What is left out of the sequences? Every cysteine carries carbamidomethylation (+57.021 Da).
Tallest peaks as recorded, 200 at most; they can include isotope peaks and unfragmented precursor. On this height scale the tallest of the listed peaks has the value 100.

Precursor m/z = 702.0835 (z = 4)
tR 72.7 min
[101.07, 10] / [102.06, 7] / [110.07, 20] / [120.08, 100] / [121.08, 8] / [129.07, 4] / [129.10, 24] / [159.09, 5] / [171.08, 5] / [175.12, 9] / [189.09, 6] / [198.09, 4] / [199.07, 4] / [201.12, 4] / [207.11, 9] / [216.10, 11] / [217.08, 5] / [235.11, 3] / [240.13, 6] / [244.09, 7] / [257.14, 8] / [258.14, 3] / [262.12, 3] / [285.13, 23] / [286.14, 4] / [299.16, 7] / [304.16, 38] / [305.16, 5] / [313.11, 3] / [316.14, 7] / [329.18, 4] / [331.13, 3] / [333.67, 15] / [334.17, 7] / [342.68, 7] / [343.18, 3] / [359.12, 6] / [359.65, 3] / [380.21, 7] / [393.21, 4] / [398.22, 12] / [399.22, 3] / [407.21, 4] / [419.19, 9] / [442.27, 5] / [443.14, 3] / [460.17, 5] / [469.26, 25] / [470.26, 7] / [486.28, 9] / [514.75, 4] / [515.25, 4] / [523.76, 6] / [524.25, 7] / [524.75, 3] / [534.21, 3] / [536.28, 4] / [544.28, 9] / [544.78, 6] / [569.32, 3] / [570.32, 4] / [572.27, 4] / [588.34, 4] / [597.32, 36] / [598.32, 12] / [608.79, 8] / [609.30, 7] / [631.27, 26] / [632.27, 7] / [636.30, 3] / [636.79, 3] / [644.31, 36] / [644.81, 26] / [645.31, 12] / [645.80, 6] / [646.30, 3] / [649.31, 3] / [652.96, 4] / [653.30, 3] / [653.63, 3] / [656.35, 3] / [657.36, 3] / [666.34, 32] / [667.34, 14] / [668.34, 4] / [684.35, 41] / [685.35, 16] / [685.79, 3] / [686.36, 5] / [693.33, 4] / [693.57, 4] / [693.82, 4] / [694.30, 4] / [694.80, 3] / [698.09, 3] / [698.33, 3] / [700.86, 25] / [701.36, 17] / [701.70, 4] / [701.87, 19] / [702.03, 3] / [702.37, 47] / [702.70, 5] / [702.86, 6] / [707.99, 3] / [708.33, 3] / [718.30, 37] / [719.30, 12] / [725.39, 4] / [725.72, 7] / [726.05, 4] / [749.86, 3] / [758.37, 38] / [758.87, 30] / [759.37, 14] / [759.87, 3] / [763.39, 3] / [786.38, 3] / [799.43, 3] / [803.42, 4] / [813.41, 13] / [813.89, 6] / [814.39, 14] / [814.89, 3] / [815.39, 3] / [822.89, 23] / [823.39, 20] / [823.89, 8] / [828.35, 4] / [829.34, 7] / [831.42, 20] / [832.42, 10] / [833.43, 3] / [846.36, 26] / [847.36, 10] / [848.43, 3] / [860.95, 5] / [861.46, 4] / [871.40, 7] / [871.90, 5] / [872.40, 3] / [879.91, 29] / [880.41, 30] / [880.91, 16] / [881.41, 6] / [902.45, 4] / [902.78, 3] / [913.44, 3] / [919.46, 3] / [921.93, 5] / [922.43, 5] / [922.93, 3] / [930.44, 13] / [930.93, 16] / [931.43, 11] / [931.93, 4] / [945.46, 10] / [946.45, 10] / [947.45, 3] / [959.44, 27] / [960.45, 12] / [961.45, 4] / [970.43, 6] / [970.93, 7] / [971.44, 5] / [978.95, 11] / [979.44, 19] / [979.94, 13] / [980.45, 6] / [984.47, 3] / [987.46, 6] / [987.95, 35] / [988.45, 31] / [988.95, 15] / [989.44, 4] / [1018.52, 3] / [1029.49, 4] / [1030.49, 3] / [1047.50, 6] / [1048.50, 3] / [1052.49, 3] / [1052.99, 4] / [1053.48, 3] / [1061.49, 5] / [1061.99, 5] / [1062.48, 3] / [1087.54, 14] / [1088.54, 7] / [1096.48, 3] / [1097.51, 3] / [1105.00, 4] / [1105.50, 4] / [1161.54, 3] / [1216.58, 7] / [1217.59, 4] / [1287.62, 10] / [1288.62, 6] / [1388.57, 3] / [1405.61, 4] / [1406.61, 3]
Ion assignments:
- 175.12: y1
- 304.16: y2
- 419.19: y3
- 534.21: y4
- 631.27: y5
- 316.14: y5²⁺
- 718.30: y6
- 359.65: y6²⁺
- 846.36: y7
- 959.44: y8
- 1087.54: y9
- 544.28: y9²⁺
- 1216.58: y10
- 608.79: y10²⁺
- 1287.62: y11
- 644.31: y11²⁺
- 758.37: y13²⁺
- 822.89: y14²⁺
- 879.91: y15²⁺
- 930.44: y16²⁺
- 987.95: y17²⁺
- 1061.49: y18²⁺
- 707.99: y18³⁺
- 1105.00: y19²⁺
- 285.13: b2
- 398.22: b3
- 469.26: b4
- 597.32: b5
- 299.16: b5²⁺
- 684.35: b6
- 342.68: b6²⁺
- 831.42: b7
- 1047.50: b9
- 524.25: b9²⁺
- 1161.54: b10
- 645.80: b11²⁺
- 1405.61: b12
- 828.35: y7-H2O
- 829.34: y7-NH3
- 749.86: y13-NH3²⁺
- 813.89: y14-H2O²⁺
- 871.40: y15-NH3²⁺
- 921.93: y16-NH3²⁺
- 978.95: y17-H2O²⁺
- 979.44: y17-NH3²⁺
- 1052.49: y18-H2O²⁺
- 1096.48: y19-NH3²⁺
- 380.21: b3-H2O
- 666.34: b6-H2O
- 333.67: b6-H2O²⁺
- 813.41: b7-H2O
- 814.39: b7-NH3
- 407.21: b7-H2O²⁺
- 1029.49: b9-H2O
- 515.25: b9-H2O²⁺
- 572.27: b10-H2O²⁺
- 636.79: b11-H2O²⁺
- 1388.57: b12-NH3
- 694.30: b12-H2O²⁺
- 257.14: a2
- 569.32: a5
- 656.35: a6
- 803.42: a7
- 198.09: int(QS-H2O)
- 207.11: int(SF-CO)
- 216.10: int(QS)
- 235.11: int(SF)
- 240.13: int(EK-H2O)
- 244.09: int(NE)
- 258.14: int(EK)
- 313.11: int(N[Deamidated]TN-H2O)
- 329.18: int(AEK)
- 331.13: int(N[Deamidated]TN)
- 359.12: int(NED)
- 442.27: int(IAEK)
- 101.07: imm. Q
- 102.06: imm. E
- 110.07: imm. H
- 120.08: imm. F
- 121.08: imm. F iso1
- 286.14: b2 iso1
- 305.16: y2 iso1
- 334.17: b6-H2O²⁺ iso1
- 343.18: b6²⁺ iso1
- 399.22: b3 iso1
- 470.26: b4 iso1
- 524.75: b9²⁺ iso1
- 544.78: y9²⁺ iso1
- 598.32: b5 iso1
- 609.30: y10²⁺ iso1
- 632.27: y5 iso1
- 644.81: y11²⁺ iso1
- 645.31: y11²⁺ iso2
- 646.30: b11²⁺ iso1
- 667.34: b6-H2O iso1
- 668.34: b6-H2O iso2
- 685.35: b6 iso1
- 686.36: b6 iso2
- 694.80: b12-H2O²⁺ iso1
- 708.33: y18³⁺ iso1
- 719.30: y6 iso1
- 758.87: y13²⁺ iso1
- 759.37: y13²⁺ iso2
- 759.87: y13²⁺ iso3
- 815.39: b7-NH3 iso1
- 823.39: y14²⁺ iso1
- 823.89: y14²⁺ iso2
- 832.42: b7 iso1
- 833.43: b7 iso2
- 847.36: y7 iso1
- 871.90: y15-NH3²⁺ iso1
- 872.40: y15-NH3²⁺ iso2
- 880.41: y15²⁺ iso1
- 880.91: y15²⁺ iso2
- 881.41: y15²⁺ iso3
- 922.43: y16-NH3²⁺ iso1
- 922.93: y16-NH3²⁺ iso2
- 930.93: y16²⁺ iso1
- 931.43: y16²⁺ iso2
- 931.93: y16²⁺ iso3
- 960.45: y8 iso1
- 961.45: y8 iso2
- 979.94: y17-NH3²⁺ iso1
- 980.45: y17-NH3²⁺ iso2
- 988.45: y17²⁺ iso1
- 988.95: y17²⁺ iso2
- 1030.49: b9-H2O iso1
- 1048.50: b9 iso1
- 1052.99: y18-H2O²⁺ iso1
- 1061.99: y18²⁺ iso1
- 1062.48: y18²⁺ iso2
- 1088.54: y9 iso1
- 1105.50: y19²⁺ iso1
- 1217.59: y10 iso1
- 1288.62: y11 iso1
- 1406.61: b12 iso1
Peptide candidates: {"HFLAQSFN[Deamidated]TNEDIAEKLQSPDDER": "98%"}
Theoretical neutral mass: 2804.2889 Da
Precursor error: +5.7 ppm
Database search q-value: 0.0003
Neutral mass: 2804.305 Da

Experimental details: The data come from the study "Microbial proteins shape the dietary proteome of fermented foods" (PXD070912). The peptides result from digestion with trypsin. How were the spectra acquired? On Orbitrap Exploris 480, using HCD.